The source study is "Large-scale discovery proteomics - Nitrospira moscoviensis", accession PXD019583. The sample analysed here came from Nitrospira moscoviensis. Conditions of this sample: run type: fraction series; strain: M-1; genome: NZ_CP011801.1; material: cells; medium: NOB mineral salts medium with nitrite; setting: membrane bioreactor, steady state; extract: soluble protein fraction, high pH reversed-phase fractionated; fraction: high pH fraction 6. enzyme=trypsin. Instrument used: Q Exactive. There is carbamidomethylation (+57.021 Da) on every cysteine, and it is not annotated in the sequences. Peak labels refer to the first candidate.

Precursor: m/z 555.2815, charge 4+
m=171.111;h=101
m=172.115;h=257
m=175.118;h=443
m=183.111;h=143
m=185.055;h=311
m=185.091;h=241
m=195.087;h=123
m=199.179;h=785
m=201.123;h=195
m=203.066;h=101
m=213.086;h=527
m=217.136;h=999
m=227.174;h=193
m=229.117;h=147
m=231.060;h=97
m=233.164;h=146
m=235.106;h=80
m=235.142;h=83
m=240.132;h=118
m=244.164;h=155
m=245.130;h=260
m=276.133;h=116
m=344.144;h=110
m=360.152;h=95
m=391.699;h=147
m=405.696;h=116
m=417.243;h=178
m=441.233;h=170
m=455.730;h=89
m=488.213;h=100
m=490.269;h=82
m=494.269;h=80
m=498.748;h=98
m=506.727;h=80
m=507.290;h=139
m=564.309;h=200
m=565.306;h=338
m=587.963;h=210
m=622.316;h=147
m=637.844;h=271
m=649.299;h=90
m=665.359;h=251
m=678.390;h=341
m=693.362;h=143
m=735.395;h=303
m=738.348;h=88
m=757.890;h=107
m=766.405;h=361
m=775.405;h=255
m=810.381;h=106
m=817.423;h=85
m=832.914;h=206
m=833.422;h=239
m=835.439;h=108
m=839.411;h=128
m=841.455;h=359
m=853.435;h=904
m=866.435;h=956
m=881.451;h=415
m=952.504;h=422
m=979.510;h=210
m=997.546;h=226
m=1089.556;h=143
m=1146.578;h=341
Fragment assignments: y1+ = 175.118 | y3+ = 417.243 | y4+ = 564.309 | y5+ = 665.359 | y6+ = 766.405 | y7+ = 853.435 | y8+ = 952.504 | y9+ = 1089.556 | y10+ = 1146.578 | y11++ = 637.844 | y13++ = 775.405 | y14++ = 832.914 | y15++ = 881.451 | y15+++ = 587.963 | b2+ = 227.174 | y12-NH3++ = 693.362 | a2+ = 199.179 | int LDD = 344.144 | int PDF = 360.152 | int PDFQ = 488.213 | y14++ isotope = 833.422
Top hit: ILDDPDFQKGHVSTTFLER [99%]
Modifications: none
Calculated monoisotopic mass: 2217.1066 Da
Precursor mass error: -4.4 ppm
Backbone bonds with an ion: 14 of 18
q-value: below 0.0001
Protein match: Biotin carboxylase (accC, A0A0K2GCB2)
Location: 424-442
Protein's organism: Nitrospira moscoviensis
Measured neutral mass: 2217.097 Da
Stretches of unproven order: F7-Q8, L17-E18
Likely interfering peptide: LGVYLAYGVR, charge 2, m/z 555.82; its peaks: b2+ = 171.111 | y4+ = 494.269 | y5+ = 565.306 | y6+ = 678.390 | y7+ = 841.455 | y9+ = 997.546